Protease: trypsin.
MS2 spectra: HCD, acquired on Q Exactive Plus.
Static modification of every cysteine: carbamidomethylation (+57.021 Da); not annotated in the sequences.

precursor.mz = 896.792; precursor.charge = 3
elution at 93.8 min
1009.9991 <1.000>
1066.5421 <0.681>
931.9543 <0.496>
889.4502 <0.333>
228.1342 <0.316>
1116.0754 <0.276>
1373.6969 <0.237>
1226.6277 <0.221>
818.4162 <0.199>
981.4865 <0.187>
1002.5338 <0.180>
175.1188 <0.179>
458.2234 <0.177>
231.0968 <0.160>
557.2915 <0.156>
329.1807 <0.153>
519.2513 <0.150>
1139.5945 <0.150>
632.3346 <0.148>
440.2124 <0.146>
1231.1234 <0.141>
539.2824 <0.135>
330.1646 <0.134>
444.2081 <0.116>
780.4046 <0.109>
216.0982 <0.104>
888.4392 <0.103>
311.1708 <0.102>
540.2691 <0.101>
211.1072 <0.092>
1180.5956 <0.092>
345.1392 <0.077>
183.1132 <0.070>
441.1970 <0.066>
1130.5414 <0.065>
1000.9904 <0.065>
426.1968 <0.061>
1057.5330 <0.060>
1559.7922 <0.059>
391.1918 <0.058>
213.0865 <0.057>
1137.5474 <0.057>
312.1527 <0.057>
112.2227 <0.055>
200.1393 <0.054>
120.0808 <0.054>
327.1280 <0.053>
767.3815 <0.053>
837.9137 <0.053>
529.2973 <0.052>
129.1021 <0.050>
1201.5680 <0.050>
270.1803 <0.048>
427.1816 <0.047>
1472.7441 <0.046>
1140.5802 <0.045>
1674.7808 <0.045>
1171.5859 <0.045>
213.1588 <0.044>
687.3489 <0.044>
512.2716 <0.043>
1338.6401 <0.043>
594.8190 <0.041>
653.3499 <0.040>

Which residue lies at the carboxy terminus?
Arginine [R].

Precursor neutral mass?
It comes to 2687.354 Da, via (m/z − 1.00728) × 3.

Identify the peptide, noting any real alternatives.
LNTEVIGVSTDSVFSHLAWIQTDR
Assignment confidence: secure, 99%

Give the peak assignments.
175.1188 [y_1], 391.1918 [y_3], 519.2513 [y_4], 632.3346 [y_5], 818.4162 [y_6], 889.4502 [y_7], 1002.5338 [y_8], 1139.5945 [y_9], 1226.6277 [y_10], 1373.6969 [y_11], 687.3489 [y_11++], 1559.7922 [y_13], 780.4046 [y_13++], 837.9137 [y_14++], 888.4392 [y_15++], 931.9543 [y_16++], 981.4865 [y_17++], 1009.9991 [y_18++], 1066.5421 [y_19++], 1116.0754 [y_20++], 1180.5956 [y_21++], 1231.1234 [y_22++], 228.1342 [b_2], 329.1807 [b_3], 458.2234 [b_4], 557.2915 [b_5], 1000.9904 [y_18-H2O++], 1057.5330 [y_19-H2O++], 1171.5859 [y_21-H2O++], 211.1072 [b_2-NH3], 311.1708 [b_3-H2O], 312.1527 [b_3-NH3], 440.2124 [b_4-H2O], 441.1970 [b_4-NH3], 539.2824 [b_5-H2O], 540.2691 [b_5-NH3], 653.3499 [b_6-NH3], 1140.5802 [b_21-H2O++], 200.1393 [a_2], 529.2973 [a_5], 213.0865 [int(TE-H2O)], 213.1588 [int(VI)], 216.0982 [int(NT)], 231.0968 [int(TE)], 270.1803 [int(VIG)], 327.1280 [int(NTE-H2O)], 330.1646 [int(TEV)], 345.1392 [int(NTE)], 444.2081 [int(NTEV)], 120.0808 [imm. F]

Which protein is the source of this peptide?
thioredoxin-dependent peroxiredoxin (Mp_1g11790, A0AAF6AP48), residues 145 to 168; the same sequence is also encoded elsewhere (other genes: 1).

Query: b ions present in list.
b2, b3, b4 and b5.

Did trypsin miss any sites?
None present.